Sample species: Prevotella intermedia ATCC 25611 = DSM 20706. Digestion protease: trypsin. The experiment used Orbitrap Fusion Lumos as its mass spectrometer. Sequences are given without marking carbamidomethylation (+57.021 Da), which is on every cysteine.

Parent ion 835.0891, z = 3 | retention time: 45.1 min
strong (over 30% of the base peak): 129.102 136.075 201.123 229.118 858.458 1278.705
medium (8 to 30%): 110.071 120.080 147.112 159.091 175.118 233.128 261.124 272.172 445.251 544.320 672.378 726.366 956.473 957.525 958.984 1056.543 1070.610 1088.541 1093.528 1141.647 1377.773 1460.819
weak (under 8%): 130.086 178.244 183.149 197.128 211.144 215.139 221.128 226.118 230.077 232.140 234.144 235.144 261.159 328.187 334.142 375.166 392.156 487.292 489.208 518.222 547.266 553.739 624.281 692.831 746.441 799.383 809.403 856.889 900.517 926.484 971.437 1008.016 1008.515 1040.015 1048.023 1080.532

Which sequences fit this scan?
{"VEVPYNNYM(ox)VHALVWQVNVGR": "very high"}

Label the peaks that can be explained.
| m/z | ion |
|---|---|
| 229.118 | b2 |
| 201.123 | a2 |
| 136.075 | imm(Y) |
| 858.458 | y7 |
| 1278.705 | y11 |
| 1141.647 | y10 |
| 1056.543 | y18-CH4SO++ |
| 233.128 | int PY-CO |
| 110.071 | imm(H) |
| 1070.610 | y9 |
| 957.525 | y8 |
| 1088.541 | y18++ |
| 672.378 | y6 |
| 544.320 | y5 |
| 1377.773 | y12 |
| 175.118 | y1 |
| 159.091 | imm(W) |
| 261.124 | int PY |
| 1460.819 | y13-CH4SO |
| 445.251 | y4 |
| 1008.515 | y17-CH4SO++ 13C |
| 197.128 | int VP |
| 328.187 | b3 |
| 1040.015 | y17++ |
| 375.166 | int PYN |
| 232.140 | y2 |
| 1008.016 | y17-CH4SO++ |
| 392.156 | int YNN |
| 489.208 | int PYNN |